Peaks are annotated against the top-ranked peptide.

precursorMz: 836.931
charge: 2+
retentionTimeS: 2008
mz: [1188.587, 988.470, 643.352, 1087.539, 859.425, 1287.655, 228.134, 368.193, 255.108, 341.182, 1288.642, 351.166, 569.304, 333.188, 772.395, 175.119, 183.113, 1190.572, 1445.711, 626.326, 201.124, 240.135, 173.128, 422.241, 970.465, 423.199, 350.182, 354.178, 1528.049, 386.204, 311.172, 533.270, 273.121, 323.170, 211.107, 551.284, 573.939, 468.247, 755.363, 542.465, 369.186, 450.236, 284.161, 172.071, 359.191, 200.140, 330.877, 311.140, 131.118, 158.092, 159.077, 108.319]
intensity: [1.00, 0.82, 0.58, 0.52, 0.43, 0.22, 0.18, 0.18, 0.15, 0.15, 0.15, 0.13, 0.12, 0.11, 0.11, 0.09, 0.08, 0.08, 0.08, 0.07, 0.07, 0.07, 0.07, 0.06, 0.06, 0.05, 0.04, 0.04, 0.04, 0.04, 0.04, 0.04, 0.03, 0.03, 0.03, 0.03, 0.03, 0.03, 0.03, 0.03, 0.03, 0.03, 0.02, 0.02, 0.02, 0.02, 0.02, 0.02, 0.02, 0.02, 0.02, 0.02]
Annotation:
158.09: y1-NH3
159.08: GT internal
172.07: NG internal
173.13: TV-CO internal
175.12: y1
183.11: TV-H2O internal
200.14: a2
201.12: TV internal
211.11: b2-NH3
228.13: b2
255.11: NGT-H2O internal
273.12: NGT internal
311.17: PNV internal
333.19: y3
359.19: GTVT internal
368.19: b4-H2O
386.20: b4
468.25: b5-NH3
626.33: y6-NH3
643.35: y6
755.36: y7-NH3
772.40: y7
859.43: y8
970.47: y9-H2O
988.47: y9
1087.54: y10
1188.59: y11
1287.66: y12
1445.71: y14
Ranked matches:
1) LNGTVTVESEPNVGTR	0.99
Modifications: none
Formula: C69H117N21O27
Monoisotopic mass: 1671.8428 Da
Share of listed intensity explained: 81%
Bond coverage: 10 of 15
Protein: Chemotaxis protein CheA (cheA, S5ZLZ8)
Residues: 631-646

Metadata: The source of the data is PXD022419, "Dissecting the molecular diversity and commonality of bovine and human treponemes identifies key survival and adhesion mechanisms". Recorded for this sample: organism: Treponema pedis; material: cell pellet. Digestion protease: trypsin. Data acquired on Q Exactive.